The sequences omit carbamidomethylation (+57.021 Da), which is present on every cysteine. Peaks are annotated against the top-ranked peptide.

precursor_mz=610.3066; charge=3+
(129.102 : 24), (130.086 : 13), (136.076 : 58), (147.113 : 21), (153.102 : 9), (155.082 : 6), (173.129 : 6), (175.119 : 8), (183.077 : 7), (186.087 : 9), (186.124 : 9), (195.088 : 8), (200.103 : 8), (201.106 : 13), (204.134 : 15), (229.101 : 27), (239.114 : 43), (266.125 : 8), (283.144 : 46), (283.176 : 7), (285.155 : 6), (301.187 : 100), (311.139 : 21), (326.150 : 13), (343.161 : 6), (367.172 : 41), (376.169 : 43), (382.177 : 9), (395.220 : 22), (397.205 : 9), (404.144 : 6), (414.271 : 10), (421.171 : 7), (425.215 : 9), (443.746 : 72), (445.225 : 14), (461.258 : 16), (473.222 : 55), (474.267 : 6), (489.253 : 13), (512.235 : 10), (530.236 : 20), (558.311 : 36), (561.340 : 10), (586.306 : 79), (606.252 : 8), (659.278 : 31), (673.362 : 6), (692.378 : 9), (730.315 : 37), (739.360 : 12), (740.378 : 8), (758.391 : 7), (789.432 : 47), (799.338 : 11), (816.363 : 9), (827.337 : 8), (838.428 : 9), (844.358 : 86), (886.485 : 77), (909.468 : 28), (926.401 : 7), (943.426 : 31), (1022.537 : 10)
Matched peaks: y1 (147.113); y2 (204.134); y3 (301.187); y4 (414.271); y5 (561.340); y6 (692.378); y7 (789.432); y7++ (395.220); y8 (886.485); y8++ (443.746); b2 (239.114); b3 (367.172); b4 (530.236); b5 (659.278); b6 (730.315); b7 (844.358); b8 (943.426); y1-H2O (129.102); y1-NH3 (130.086); y2-H2O (186.124); y3-H2O (283.176); b7-NH3 (827.337); b8-NH3 (926.401); a7 (816.363); internal PG (155.082); internal AN (186.087); internal PM-CO (201.106); internal PM (229.101); internal HQ (266.125); internal ANV (285.155); internal PPM (326.150); internal PMF (376.169); internal QYE (421.171); internal PPMF (473.222); internal PMFI (489.253); internal PPMFI (586.306); Imm-Y (136.076)
Possible peptides:
1) THQYEANVPPMFIPGK (secure)
Formula: C84H125N21O23S; Share of listed intensity explained: 77%; From protein: Glycogen debranching enzyme (agla, A0A8C4DB78)

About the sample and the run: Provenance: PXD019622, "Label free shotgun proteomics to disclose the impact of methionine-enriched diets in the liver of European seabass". Sample origin: Dicentrarchus labrax. Sample conditions: material: liver; time: 85 days of feeding. Digestion protease: trypsin. The instrument in this experiment was Q Exactive.